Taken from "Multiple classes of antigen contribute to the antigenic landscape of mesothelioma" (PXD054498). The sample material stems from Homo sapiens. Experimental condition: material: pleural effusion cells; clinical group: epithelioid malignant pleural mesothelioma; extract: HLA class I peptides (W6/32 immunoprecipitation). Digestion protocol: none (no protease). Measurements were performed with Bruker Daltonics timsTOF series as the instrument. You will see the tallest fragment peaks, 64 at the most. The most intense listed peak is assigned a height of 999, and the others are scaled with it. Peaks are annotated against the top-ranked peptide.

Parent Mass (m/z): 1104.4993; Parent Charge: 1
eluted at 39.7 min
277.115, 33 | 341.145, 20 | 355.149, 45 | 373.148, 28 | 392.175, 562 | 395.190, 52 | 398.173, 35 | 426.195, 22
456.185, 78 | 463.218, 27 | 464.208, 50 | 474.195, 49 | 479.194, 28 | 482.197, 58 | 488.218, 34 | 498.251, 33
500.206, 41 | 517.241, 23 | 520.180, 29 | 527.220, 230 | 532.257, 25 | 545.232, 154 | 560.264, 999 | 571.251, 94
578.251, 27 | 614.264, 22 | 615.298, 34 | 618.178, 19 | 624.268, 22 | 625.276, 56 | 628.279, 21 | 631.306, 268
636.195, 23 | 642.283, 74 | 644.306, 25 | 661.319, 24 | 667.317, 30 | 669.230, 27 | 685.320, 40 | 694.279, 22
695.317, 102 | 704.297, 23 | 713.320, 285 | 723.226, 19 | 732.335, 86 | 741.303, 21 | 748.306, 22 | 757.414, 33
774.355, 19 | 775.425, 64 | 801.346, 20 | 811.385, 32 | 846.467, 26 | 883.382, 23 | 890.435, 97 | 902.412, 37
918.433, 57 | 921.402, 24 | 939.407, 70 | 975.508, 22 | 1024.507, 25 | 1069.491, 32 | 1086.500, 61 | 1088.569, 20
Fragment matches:
  392.175 y3
  463.218 y4
  560.264 y5
  631.306 y6
  732.335 y7
  918.433 y8
  373.148 b3
  474.195 b4
  545.232 b5
  642.283 b6
  713.320 b7
  939.407 b9
  277.115 y2-H2O
  527.220 b5-H2O
  624.268 b6-H2O
  695.317 b7-H2O
  921.402 b9-H2O
  517.241 a5
  685.320 a7
  1086.500 parent-H2O
  395.190 internal-PAPE
  488.218 internal-EWTA
Call: GEWTAPAPEF
P(correct): 99%
Calculated mass: 1103.4924 Da
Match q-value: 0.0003
Measured neutral mass: 1103.492 Da
Residues the ladder does not order: G1-E2, P8-E9